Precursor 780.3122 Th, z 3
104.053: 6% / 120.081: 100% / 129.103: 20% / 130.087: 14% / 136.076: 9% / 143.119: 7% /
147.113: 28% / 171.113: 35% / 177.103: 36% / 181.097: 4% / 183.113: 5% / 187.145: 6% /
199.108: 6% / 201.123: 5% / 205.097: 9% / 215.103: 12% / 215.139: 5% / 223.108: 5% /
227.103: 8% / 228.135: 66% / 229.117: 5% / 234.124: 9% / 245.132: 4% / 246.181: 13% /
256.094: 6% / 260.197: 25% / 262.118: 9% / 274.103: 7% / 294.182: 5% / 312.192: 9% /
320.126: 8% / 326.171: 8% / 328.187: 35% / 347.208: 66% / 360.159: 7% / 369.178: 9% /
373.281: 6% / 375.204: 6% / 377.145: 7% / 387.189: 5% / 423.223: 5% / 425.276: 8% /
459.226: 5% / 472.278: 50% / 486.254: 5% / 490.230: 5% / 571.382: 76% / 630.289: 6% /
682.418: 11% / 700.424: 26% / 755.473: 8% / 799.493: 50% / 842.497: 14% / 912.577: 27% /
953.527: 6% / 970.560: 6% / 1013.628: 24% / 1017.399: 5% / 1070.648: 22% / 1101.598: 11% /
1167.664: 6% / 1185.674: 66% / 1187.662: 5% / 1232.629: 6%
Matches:
  ETSSM[Oxidation]FVTM[Oxidation]FESMDNEYMK, 50%
  ETSSMFVTM[Oxidation]FESM[Oxidation]DNEYMK, 5%
The fragments leave the site open.
Peak identities under the best match: 147.113 [y1+ +K] | 1017.399 [y8+] | 129.103 [y1-H2O+] | 130.087 [y1-NH3+] | 104.053 [Imm-M] | 120.081 [Imm-F] | 136.076 [Imm-Y]

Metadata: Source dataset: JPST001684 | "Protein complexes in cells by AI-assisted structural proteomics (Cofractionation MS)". Taxonomy: Bacillus subtilis subsp. subtilis str. 168. Experimental condition: strain: 168. Protease for the digest: trypsin. MS instrument: Q Exactive.